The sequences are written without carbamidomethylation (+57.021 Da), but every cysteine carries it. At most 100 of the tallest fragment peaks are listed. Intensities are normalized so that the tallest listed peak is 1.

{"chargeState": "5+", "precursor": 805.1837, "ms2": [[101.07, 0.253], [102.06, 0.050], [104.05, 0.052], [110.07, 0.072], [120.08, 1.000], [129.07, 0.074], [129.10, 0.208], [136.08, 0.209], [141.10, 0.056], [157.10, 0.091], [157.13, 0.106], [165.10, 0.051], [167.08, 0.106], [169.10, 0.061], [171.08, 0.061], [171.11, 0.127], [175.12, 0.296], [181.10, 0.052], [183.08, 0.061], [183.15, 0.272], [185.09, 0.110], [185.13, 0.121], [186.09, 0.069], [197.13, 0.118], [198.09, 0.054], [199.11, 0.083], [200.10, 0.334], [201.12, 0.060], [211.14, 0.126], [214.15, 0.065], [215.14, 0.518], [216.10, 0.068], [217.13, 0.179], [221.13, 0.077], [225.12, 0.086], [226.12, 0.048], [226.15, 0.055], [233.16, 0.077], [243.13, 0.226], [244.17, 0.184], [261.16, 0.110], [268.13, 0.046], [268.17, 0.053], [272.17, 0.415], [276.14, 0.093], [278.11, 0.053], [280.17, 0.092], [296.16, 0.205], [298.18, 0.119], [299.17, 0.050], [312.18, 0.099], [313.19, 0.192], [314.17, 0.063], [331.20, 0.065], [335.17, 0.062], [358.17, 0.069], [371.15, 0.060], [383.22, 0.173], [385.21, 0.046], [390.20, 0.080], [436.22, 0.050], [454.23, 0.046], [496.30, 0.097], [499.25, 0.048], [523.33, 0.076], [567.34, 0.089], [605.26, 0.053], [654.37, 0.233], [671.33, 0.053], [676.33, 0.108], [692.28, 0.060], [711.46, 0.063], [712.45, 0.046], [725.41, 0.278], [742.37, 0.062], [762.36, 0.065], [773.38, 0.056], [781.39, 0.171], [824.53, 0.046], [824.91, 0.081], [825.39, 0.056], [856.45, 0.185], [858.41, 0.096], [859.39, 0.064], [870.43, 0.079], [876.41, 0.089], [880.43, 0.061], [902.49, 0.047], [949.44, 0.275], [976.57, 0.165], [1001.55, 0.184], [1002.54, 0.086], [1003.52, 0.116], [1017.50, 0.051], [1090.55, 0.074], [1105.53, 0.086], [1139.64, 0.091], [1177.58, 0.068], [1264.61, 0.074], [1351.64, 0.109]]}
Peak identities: no assignments
Peptide matches: none found
Observed mass: 4020.882 Da

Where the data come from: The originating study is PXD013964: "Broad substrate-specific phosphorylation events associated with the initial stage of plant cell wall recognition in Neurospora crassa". In terms of species, the sample is from Neurospora crassa. Sample conditions: strain: FGSC 2489; genotype: wild type; medium: Vogel's salts, pre-grown on 2% sucrose; treatment: D-glucose; dose: 2 mM; time: 2 minute; extract: IMAC phosphopeptide enrichment. Source instrument: Q Exactive.